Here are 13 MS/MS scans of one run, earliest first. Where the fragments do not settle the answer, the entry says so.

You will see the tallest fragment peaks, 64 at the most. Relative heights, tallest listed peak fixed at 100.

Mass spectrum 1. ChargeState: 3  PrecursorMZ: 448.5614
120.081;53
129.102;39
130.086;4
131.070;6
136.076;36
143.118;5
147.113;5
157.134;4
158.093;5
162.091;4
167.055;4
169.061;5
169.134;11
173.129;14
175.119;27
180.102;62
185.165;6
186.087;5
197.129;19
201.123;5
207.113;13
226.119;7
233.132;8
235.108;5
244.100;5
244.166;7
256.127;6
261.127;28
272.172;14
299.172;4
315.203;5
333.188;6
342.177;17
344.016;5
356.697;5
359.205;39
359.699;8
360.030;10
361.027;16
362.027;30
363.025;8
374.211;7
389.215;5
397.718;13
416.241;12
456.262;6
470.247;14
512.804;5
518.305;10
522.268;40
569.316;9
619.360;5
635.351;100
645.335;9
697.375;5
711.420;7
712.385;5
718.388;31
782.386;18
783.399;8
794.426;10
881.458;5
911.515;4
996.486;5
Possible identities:
- FSLDSPQVHASR	0.99
Modifications: none
Molecular formula: C58H90N18O19
Explained intensity: 19%
Cleavages seen: 9 of 11
Measured neutral mass: 1342.662 Da
Fragment annotation: imm(F) = 120.081 | y1-NH3 = 158.093 | y1 = 175.119 | a2 = 207.113 | b2 = 235.108 | y3 = 333.188 | y7++ = 397.718 | y4 = 470.247 | y5 = 569.316 | y6 = 697.375 | y7 = 794.426 | y8 = 881.458 | y9 = 996.486

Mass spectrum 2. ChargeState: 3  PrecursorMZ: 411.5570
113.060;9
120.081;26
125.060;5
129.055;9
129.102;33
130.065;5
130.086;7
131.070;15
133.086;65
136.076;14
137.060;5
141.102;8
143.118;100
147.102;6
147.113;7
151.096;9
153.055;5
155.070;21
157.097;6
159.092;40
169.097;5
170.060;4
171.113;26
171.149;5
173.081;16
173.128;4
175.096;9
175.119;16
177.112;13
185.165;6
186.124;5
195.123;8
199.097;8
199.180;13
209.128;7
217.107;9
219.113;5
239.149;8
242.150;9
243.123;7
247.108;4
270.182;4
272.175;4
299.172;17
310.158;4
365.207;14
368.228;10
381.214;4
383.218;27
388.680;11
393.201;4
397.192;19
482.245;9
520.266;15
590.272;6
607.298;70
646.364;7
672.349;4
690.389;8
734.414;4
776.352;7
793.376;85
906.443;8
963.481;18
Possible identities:
- AVVGIWSC[Carbamidomethyl]K[Carbamidomethyl]R	0.90
Modifications: carbamidomethylation on C8 and carbamidomethylation on K9
Molecular formula: C54H89N17O14S
Explained intensity: 50%
Cleavages seen: 6 of 9
Measured neutral mass: 1231.649 Da
Fragment annotation: int VG-CO = 129.102 | a2 = 143.118 | int VG = 157.097 | imm(W) = 159.092 | b2 = 171.113 | y1 = 175.119 | b3 = 270.182 | y5-NH3++ = 388.680 | y5++ = 397.192 | y7++ = 482.245 | y3 = 520.266 | y4-NH3 = 590.272 | y4 = 607.298 | y5-NH3 = 776.352 | y5 = 793.376 | y7 = 963.481

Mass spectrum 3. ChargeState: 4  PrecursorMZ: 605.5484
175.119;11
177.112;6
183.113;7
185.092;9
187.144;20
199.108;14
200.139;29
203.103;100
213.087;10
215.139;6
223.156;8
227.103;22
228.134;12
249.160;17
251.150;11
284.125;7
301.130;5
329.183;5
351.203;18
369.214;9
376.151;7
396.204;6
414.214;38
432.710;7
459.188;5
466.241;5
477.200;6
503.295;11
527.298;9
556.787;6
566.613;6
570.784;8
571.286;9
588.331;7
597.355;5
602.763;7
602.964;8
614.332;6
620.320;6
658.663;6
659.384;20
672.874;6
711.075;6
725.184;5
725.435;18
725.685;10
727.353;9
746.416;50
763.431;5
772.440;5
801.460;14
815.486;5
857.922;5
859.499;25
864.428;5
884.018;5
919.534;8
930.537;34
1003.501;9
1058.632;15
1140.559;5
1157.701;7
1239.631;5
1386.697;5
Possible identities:
- LYHLSQFNHVFKPDYTPEPS	0.90
Modifications: none
Molecular formula: C114H159N27O32
Explained intensity: 33%
Cleavages seen: 8 of 19
Measured neutral mass: 2418.164 Da
Fragment annotation: y2-H2O = 185.092 | y2 = 203.103 | a2 = 249.160 | int LSQ = 329.183 | int PDY = 376.151 | b3-H2O = 396.204 | b3 = 414.214 | int HLSQ = 466.241 | int PDYT = 477.200 | b4 = 527.298 | b9++ = 570.784 | b9++ isotope = 571.286 | b5 = 614.332 | b10++ = 620.320 | b8 = 1003.501 | b9 = 1140.559 | b10 = 1239.631 | b11 = 1386.697

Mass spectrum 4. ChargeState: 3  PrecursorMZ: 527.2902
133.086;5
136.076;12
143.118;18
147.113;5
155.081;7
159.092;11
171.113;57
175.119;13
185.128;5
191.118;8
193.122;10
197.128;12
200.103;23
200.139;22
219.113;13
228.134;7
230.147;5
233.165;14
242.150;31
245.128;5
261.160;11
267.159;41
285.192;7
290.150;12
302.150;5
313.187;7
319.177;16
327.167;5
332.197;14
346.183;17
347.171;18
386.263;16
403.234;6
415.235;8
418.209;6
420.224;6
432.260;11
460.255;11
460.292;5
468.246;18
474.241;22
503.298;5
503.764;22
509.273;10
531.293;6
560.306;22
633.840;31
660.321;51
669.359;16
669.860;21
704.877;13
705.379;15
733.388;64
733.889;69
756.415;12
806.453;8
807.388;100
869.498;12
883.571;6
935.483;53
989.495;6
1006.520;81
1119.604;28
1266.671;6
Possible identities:
- IGAAFLAKFWQGNR isolated at M+1	0.99
Modifications: none
Molecular formula: C75H111N21O17
Explained intensity: 81%
Cleavages seen: 12 of 13
Measured neutral mass: 1578.849 Da (M+1 peak)
Fragment annotation: a2 = 143.118 | imm(W) = 159.092 | b2 = 171.113 | y1 = 175.119 | int LA = 185.128 | int AF-CO = 191.118 | int GAA = 200.103 | int AK = 200.139 | int AF = 219.113 | int FL-CO = 233.165 | b3 = 242.150 | int FL = 261.160 | a4 = 285.192 | int AAF = 290.150 | b4 = 313.187 | int AFL = 332.197 | y3 = 346.183 | int GAAF = 347.171 | int AAFL = 403.234 | a5 = 432.260 | b5 = 460.255 | int FLAK = 460.292 | y7++ = 468.246 | y4 = 474.241 | y8++ = 503.764 | y9++ = 560.306 | y10++ = 633.840 | y5 = 660.321 | y11++ = 669.359 | y11++ isotope = 669.860 | y12++ = 704.877 | y12++ isotope = 705.379 | y13++ = 733.388 | y13++ isotope = 733.889 | y6 = 807.388 | y7 = 935.483 | y8-NH3 = 989.495 | y8 = 1006.520 | y9 = 1119.604 | y10 = 1266.671

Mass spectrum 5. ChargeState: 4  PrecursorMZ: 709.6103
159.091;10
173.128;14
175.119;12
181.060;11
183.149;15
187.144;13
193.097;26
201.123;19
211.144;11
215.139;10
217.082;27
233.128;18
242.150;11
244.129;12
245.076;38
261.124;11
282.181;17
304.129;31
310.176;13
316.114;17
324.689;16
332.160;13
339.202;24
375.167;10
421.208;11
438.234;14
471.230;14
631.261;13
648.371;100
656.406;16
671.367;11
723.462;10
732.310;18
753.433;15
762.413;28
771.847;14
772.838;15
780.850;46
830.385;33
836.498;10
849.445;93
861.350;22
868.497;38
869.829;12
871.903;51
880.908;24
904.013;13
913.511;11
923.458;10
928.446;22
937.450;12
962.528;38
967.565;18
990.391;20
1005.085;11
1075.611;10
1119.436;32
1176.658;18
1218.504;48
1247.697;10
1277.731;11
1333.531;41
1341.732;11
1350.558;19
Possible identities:
- [Carbamidomethyl]-RAGEC[Carbamidomethyl]TEEEVDKVVTIISNPLQYK	0.55
- RAGE[Carbamidomethyl]C[Carbamidomethyl]TEEEVDKVVTIISNPLQYK	0.05
Positional isomers that this scan does not fully resolve.
Measured neutral mass: 2834.412 Da
Fragment annotation (top candidate): int VT-CO = 173.128 | int PL-CO = 183.149 | int TI-CO = 187.144 | int VT = 201.123 | int PL = 211.144 | int TI = 215.139 | int LQ = 242.150 | int DK = 244.129 | y2 = 310.176 | y5++ = 324.689 | int PLQ = 339.202 | y3-NH3 = 421.208 | y3 = 438.234 | b4 = 471.230 | b5 = 631.261 | y5 = 648.371 | b6 = 732.310 | y6 = 762.413 | b13-H2O++ = 771.847 | b13++ = 780.850 | b14++ = 830.385 | y7 = 849.445 | b7 = 861.350 | b15-H2O++ = 871.903 | b15++ = 880.908 | b16-H2O++ = 928.446 | b16++ = 937.450 | y8 = 962.528 | b8 = 990.391 | y9 = 1075.611 | b9 = 1119.436 | y10 = 1176.658 | b10 = 1218.504 | b11 = 1333.531

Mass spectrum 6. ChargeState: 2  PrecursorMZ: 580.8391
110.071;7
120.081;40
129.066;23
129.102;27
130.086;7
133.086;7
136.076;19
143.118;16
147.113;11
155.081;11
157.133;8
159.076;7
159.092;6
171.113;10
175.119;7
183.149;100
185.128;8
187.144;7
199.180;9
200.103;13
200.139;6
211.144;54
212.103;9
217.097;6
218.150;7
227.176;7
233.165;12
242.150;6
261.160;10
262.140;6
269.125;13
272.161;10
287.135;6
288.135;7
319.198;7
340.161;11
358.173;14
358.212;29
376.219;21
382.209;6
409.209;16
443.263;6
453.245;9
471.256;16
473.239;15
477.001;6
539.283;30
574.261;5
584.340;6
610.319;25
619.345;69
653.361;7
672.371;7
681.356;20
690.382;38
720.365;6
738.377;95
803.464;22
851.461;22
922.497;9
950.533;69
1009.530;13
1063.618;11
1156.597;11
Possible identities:
- PIFIAPLFDK	0.99
Modifications: none
Molecular formula: C59H89N11O13
Explained intensity: 50%
Cleavages seen: 8 of 9
Measured neutral mass: 1159.664 Da
Fragment annotation: imm(F) = 120.081 | y1-H2O = 129.102 | y1-NH3 = 130.086 | y1 = 147.113 | int IA-CO = 157.133 | a2 = 183.149 | int IA = 185.128 | b2 = 211.144 | int IF-CO = 233.165 | int IF = 261.160 | y2 = 262.140 | b3 = 358.212 | y3 = 409.209 | int PLFD = 473.239 | y5 = 619.345 | y6-H2O = 672.371 | y6 = 690.382 | y7 = 803.464 | y8 = 950.533 | y9 = 1063.618

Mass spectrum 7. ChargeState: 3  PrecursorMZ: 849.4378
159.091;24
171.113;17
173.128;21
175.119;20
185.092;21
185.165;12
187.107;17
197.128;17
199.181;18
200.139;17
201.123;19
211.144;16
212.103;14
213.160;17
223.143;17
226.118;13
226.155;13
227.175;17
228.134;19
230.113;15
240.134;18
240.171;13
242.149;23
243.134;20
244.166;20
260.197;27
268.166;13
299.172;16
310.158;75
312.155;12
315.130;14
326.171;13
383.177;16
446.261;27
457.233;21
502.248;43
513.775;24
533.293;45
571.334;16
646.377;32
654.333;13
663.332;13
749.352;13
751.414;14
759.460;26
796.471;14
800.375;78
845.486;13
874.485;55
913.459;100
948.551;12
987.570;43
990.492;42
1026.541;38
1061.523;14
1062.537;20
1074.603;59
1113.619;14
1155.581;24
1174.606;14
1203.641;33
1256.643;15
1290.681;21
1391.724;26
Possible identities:
- FK[Biotin]PSNLLETSESLDLLSGEIK	0.70
Measured neutral mass: 2545.292 Da
Fragment annotation: int SL-CO = 173.128 | int PS = 185.092 | int LL-CO = 199.181 | int NL-CO = 200.139 | int SL = 201.123 | int LL = 227.175 | int NL = 228.134 | int LE = 243.134 | y2 = 260.197 | y4 = 446.261 | b6++ = 457.233 | b2 = 502.248 | b7++ = 513.775 | y5 = 533.293 | y6 = 646.377 | b10-H2O++ = 663.332 | y7 = 759.460 | b5 = 800.375 | y8 = 874.485 | b6 = 913.459 | y9 = 987.570 | b7 = 1026.541 | y10 = 1074.603 | b8 = 1155.581 | y11 = 1203.641 | b9 = 1256.643 | y12 = 1290.681 | y13 = 1391.724

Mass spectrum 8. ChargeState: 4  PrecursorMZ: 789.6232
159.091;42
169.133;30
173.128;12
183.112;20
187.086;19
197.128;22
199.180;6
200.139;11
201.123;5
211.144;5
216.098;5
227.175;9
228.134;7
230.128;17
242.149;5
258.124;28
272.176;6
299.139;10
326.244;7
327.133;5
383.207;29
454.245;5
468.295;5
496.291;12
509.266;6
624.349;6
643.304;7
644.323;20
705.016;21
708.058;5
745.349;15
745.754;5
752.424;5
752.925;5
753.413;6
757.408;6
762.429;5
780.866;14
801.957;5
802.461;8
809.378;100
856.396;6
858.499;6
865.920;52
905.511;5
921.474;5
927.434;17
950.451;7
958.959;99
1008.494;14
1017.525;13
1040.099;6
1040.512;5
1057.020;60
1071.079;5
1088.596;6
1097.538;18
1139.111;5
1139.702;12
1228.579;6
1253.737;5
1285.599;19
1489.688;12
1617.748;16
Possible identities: unknown
Measured neutral mass: 3154.464 Da

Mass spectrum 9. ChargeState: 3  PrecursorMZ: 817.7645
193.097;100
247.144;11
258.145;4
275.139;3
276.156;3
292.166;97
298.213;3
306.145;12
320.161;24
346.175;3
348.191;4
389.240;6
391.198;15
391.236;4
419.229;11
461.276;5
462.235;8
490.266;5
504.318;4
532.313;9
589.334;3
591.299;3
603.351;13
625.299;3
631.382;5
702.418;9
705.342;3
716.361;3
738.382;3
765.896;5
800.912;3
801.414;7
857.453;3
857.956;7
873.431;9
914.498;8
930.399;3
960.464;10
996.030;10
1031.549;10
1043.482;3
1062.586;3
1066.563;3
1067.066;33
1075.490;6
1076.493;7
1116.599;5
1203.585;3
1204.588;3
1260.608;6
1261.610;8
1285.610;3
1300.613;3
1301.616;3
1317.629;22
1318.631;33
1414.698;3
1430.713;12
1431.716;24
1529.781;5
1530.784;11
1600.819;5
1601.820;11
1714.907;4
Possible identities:
- [Carbamidomethyl]-YVAAYLLAVLGGKDSPANSDLEK	0.70
Measured neutral mass: 2450.272 Da
Fragment annotation: a1 = 193.097 | y2-H2O = 258.145 | y2 = 276.156 | a2 = 292.166 | int LLA = 298.213 | int AAY = 306.145 | b2 = 320.161 | int AYL = 348.191 | y3 = 389.240 | b3 = 391.198 | int AAYL = 419.229 | int AYLL = 461.276 | b4 = 462.235 | y5 = 591.299 | b5 = 625.299 | y6 = 705.342 | b6 = 738.382 | y16++ = 800.912 | y17++ = 857.453 | y8 = 873.431 | y9 = 960.464 | y21++ = 1066.563 | y10 = 1075.490 | y10 isotope = 1076.493 | y11 = 1203.585 | y11 isotope = 1204.588 | y12 = 1260.608 | y12 isotope = 1261.610 | y13-NH3 = 1300.613 | y13-NH3 isotope = 1301.616 | y13 = 1317.629 | y13 isotope = 1318.631 | y14 = 1430.713 | y15 = 1529.781 | y16 = 1600.819

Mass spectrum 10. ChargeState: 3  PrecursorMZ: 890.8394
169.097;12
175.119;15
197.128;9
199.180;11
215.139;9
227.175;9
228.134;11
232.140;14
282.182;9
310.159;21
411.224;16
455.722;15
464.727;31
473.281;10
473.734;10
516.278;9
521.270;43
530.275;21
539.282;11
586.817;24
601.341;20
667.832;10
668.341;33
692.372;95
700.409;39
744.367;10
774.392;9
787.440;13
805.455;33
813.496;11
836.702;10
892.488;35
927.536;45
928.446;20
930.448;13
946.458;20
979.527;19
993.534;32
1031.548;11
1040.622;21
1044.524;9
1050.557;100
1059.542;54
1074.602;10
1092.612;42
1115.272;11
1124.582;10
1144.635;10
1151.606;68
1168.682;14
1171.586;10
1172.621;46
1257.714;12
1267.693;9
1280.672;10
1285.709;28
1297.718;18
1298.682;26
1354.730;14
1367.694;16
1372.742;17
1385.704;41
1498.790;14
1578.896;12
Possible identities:
- LAEK[Biotin]PTIIPALEQLNIVQAAVGR	0.75
Measured neutral mass: 2669.496 Da
Fragment annotation: y1 = 175.119 | int AVG = 228.134 | y2 = 232.140 | int IPA = 282.182 | int PALE = 411.224 | y5 = 473.281 | int PALEQ = 539.282 | b9-NH3++ = 586.817 | y6 = 601.341 | b4 = 668.341 | y7 = 700.409 | y8 = 813.496 | y9 = 927.536 | b7 = 979.527 | y10 = 1040.622 | b8-H2O = 1074.602 | b8 = 1092.612 | y11 = 1168.682 | y12 = 1297.718 | y15 = 1578.896

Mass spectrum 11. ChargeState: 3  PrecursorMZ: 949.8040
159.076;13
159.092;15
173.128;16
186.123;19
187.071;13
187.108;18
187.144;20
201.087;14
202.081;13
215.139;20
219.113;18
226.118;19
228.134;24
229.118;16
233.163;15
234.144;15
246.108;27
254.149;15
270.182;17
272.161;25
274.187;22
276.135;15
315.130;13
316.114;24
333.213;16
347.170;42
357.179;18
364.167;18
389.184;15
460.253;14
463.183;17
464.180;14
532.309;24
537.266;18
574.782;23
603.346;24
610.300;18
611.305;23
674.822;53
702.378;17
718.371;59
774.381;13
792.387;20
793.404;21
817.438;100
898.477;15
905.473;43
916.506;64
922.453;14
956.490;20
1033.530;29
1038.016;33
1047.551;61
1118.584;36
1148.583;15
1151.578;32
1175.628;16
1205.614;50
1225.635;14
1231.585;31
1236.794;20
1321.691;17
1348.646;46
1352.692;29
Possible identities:
- [Carbamidomethyl]-TSMSSKIIGADAEFFSAMVVDAAQSVK	0.85
Modifications: carbamidomethylation on the N-terminus
Molecular formula: C123H199N31O42S2
Explained intensity: 57%
Cleavages seen: 19 of 26
Measured neutral mass: 2846.390 Da
Fragment annotation: b1 = 159.076 | int AD = 187.071 | int SV = 187.108 | int AE = 201.087 | b2 = 246.108 | int GADA = 315.130 | int DAE = 316.114 | y3 = 333.213 | int IGAD = 357.179 | int SAMV = 389.184 | int DAEF = 463.183 | b4 = 464.180 | y5 = 532.309 | b11++ = 574.782 | y6 = 603.346 | b12++ = 610.300 | b13++ = 674.822 | y7 = 718.371 | b7-H2O = 774.381 | b7 = 792.387 | y8 = 817.438 | b8 = 905.473 | y9 = 916.506 | b10 = 1033.530 | y10 = 1047.551 | y11 = 1118.584 | y12 = 1205.614 | b13 = 1348.646 | y13 = 1352.692

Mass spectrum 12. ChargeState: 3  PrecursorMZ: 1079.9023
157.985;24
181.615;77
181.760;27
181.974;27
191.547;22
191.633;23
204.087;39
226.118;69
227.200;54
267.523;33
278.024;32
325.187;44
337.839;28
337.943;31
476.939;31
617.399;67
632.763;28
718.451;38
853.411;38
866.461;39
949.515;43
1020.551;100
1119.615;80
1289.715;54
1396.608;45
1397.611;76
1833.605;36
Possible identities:
- IMIC[Carbamidomethyl]DHPNWQTPQVLLGLVAC[Carbamidomethyl]ATPLFLK isolated at M+2	0.90
Modifications: carbamidomethylation on C4 and carbamidomethylation on C21
Molecular formula: C148H235N37O38S3
Explained intensity: 45%
Cleavages seen: 7 of 27
Measured neutral mass: 3236.685 Da (M+2 peak)
Fragment annotation: int PQV = 325.187 | y5 = 617.399 | y6 = 718.451 | y8 = 949.515 | y9 = 1020.551 | y10 = 1119.615 | y12 = 1289.715 | b11 = 1396.608 | b11 isotope = 1397.611

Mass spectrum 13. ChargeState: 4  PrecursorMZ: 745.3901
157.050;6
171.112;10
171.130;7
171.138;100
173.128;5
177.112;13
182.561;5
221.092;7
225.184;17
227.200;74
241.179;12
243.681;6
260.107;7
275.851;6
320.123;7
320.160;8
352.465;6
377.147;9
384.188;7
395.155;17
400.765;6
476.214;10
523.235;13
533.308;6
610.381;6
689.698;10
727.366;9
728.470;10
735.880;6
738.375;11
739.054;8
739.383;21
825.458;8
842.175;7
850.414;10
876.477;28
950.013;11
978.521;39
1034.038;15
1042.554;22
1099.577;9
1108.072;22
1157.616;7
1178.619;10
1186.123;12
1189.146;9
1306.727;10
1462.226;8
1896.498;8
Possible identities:
- SSYGVLGVMQGFGAAFVKLSKLVDSDSSK isolated at M+1	0.90
Modifications: none
Molecular formula: C133H213N33O42S
Explained intensity: 42%
Cleavages seen: 12 of 28
Measured neutral mass: 2977.531 Da (M+1 peak)
Fragment annotation: b3-H2O = 320.123 | int YGV = 320.160 | b4-H2O = 377.147 | b4 = 395.155 | b5-H2O = 476.214 | y5 = 523.235 | y21+++ = 739.054 | y21+++ isotope = 739.383 | y8 = 850.414 | y17++ = 876.477 | y18++ = 950.013 | y9 = 978.521 | y20-NH3++ = 1034.038 | y20++ = 1042.554 | y21-NH3++ = 1099.577 | y21++ = 1108.072 | y22++ = 1157.616 | y11 = 1178.619 | y23++ = 1186.123 | y12 = 1306.727

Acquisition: The sample derives from Drosophila melanogaster. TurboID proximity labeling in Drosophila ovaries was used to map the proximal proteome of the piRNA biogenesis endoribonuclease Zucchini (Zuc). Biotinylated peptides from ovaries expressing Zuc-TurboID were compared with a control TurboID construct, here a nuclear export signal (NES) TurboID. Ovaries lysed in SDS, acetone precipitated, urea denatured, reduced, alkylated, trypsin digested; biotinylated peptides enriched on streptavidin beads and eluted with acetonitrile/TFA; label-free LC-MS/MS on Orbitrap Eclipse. Recorded for this sample: material: ovary; genotype: transgenic Zucchini-TurboID; treatment: bait: Zucchini-TurboID; extract: streptavidin-enriched biotinylated peptides. Proteolysis: trypsin. Instrument used: Orbitrap Eclipse. Fragmentation used: HCD.